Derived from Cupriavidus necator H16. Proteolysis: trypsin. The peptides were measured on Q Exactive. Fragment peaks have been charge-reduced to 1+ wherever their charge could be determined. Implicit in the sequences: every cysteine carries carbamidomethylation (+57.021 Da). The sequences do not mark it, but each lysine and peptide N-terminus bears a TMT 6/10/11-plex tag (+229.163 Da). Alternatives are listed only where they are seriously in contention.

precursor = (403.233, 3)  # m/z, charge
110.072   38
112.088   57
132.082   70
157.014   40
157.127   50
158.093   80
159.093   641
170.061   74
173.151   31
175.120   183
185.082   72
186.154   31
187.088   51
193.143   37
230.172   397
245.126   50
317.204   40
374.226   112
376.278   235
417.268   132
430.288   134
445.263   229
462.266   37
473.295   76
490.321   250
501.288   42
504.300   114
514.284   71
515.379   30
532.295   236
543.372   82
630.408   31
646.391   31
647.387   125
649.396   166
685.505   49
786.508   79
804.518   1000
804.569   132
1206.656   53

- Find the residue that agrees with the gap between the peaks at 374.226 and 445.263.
  Delta = 71.037; match: alanine (A) (residue mass 71.037).

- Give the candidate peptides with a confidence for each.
  SGASWNK, probability 99%

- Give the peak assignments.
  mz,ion
376.278,y1
490.321,y2
317.204,b1
374.226,b2
445.263,b3
532.295,b4
473.295,y2-NH3
514.284,b4-H2O
417.268,a3
504.300,a4
159.093,imm. W
230.172,tag ion